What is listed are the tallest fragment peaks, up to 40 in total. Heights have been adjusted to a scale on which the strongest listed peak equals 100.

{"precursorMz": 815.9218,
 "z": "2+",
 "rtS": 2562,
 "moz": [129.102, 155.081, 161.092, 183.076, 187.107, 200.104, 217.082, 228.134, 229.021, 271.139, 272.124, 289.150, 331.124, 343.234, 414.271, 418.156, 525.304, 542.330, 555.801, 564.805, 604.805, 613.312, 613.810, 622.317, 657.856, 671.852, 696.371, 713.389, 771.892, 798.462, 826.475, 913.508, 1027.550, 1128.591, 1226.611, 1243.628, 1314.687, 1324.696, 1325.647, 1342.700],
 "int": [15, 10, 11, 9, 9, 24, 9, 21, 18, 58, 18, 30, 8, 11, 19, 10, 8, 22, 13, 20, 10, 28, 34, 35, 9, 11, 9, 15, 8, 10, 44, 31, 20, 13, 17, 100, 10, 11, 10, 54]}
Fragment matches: 161.092 y2 | 289.150 y3 | 343.234 b3 | 414.271 b4 | 542.330 b5 | 713.389 b7 | 826.475 b8 | 913.508 b9 | 1027.550 b10 | 1128.591 b11 | 564.805 b11++ | 1243.628 b12 | 622.317 b12++ | 1342.700 b13 | 671.852 b13++ | 271.139 y3-H2O | 272.124 y3-NH3 | 525.304 b5-NH3 | 696.371 b7-NH3 | 555.801 b11-H2O++ | 1226.611 b12-NH3 | 613.312 b12-H2O++ | 613.810 b12-NH3++ | 1324.696 b13-H2O | 200.104 int AQ | 217.082 int TD | 228.134 int NL | 331.124 int NTD | 418.156 int SNTD
Peptide call: KTIAQGNLSNTDVQAA (0.99)
PTMs: none
Formula: C67H115N21O26
Monoisotopic mass: 1629.8322 Da
Precursor mass error: -1.9 ppm
Share of listed intensity explained: 86%
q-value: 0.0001
Source protein: Cytochrome b-c1 complex subunit 2, mitochondrial (UQCRC2, P22695)
Species: Homo sapiens
Precursor neutral mass: 1629.829 Da

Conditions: The sample analysed here came from Homo sapiens. The sample: material: frontal cortex; clinical group: Alzheimer's disease. Enzyme: Lys-N. Instrument and fragmentation method: Orbitrap Eclipse, HCD.